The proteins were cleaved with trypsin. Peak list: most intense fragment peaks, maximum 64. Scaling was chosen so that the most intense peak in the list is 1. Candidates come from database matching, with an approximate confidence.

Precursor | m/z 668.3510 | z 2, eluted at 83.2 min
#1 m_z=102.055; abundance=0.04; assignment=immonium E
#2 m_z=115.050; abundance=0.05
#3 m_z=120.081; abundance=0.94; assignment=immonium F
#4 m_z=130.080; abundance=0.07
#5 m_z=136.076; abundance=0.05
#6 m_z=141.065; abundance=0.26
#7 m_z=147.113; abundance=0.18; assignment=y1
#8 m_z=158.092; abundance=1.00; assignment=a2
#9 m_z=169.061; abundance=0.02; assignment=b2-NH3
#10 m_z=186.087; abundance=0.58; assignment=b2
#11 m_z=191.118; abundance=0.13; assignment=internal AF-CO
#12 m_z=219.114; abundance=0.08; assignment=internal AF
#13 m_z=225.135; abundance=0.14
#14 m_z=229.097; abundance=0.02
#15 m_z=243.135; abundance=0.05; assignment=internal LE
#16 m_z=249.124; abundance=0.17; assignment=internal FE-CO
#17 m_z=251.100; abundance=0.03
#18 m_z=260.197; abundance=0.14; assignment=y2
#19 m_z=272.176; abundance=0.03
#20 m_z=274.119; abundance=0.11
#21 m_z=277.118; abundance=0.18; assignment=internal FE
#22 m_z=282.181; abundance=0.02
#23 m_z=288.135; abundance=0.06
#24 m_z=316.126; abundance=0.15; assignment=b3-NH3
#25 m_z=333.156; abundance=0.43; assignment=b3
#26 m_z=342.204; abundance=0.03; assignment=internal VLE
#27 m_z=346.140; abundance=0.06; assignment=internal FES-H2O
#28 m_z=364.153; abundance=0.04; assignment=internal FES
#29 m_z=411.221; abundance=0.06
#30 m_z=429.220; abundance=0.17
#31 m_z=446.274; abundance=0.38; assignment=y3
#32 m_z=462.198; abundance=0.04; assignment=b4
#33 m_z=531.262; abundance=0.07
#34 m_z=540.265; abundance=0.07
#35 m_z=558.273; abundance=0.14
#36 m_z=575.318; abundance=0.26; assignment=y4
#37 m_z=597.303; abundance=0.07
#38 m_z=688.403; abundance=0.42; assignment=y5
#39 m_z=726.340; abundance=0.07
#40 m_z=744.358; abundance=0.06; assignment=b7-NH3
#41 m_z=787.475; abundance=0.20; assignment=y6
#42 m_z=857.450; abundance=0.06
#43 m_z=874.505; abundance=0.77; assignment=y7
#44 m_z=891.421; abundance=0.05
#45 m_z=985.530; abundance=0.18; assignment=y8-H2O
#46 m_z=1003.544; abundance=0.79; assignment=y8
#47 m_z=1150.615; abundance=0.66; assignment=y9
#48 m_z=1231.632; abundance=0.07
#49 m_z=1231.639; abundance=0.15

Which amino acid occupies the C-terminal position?
The residue is lysine (K).

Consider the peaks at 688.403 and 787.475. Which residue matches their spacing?
The distance between the peaks is 99.072, which fits the residue mass of valine (V), 99.068.

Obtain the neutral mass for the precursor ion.
In daltons, 1334.687, from (m/z − 1.00728) × 2.

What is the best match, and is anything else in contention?
NAFESVLEWLK, 0.99

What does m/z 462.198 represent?
m/z 462.198 is identified as b4, representing the first 4 residues (NAFE), charge 1+.

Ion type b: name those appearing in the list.
b2, b3 and b4.

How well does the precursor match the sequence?
The calculated m/z is 668.3508, so the error is +0.3 ppm.